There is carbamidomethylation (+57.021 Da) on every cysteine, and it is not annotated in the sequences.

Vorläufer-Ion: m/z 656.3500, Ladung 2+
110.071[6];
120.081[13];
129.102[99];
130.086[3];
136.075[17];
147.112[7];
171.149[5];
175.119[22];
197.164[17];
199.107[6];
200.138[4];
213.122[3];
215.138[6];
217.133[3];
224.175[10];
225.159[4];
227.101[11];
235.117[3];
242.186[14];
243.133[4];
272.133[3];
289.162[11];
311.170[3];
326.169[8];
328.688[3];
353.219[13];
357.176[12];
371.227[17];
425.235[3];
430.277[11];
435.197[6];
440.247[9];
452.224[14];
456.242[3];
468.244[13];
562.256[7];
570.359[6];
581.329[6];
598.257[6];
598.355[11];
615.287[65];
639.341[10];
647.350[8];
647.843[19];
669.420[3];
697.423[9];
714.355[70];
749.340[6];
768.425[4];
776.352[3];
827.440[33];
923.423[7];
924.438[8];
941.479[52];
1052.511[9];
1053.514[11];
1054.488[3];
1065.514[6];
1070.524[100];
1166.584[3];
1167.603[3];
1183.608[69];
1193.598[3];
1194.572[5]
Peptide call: KLENLVYYNR, probability 0.90
Calculated mass: 1310.6983 Da; Precursor error: -9.8 ppm; Backbone bonds with an ion: 9 of 9; From protein: CaM kinase-like vesicle-associated protein (CAMKV, Q8NCB2); Location: 147-156; Protein's organism: Homo sapiens; Measured neutral mass: 1310.685 Da
Fragment ions: 175.119 y1, 289.162 y2, 452.224 y3, 615.287 y4, 714.355 y5, 827.440 y6, 941.479 y7, 1070.524 y8, 1183.608 y9, 242.186 b2, 371.227 b3, 598.355 b5, 697.423 b6, 272.133 y2-NH3, 435.197 y3-NH3, 598.257 y4-NH3, 1052.511 y8-H2O, 1166.584 y9-NH3, 224.175 b2-H2O, 225.159 b2-NH3, 353.219 b3-H2O, 468.244 b4-NH3, 581.329 b5-NH3, 570.359 a5, 647.350 prec-H2O++, 647.843 prec-NH3++, 215.138 internal LE-CO, 243.133 internal LE, 357.176 internal LEN, 456.242 internal ENLV, 136.075 immonium Y, 1053.514 y8-H2O isotope

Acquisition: Sample species: Homo sapiens. Fragmentation = HCD.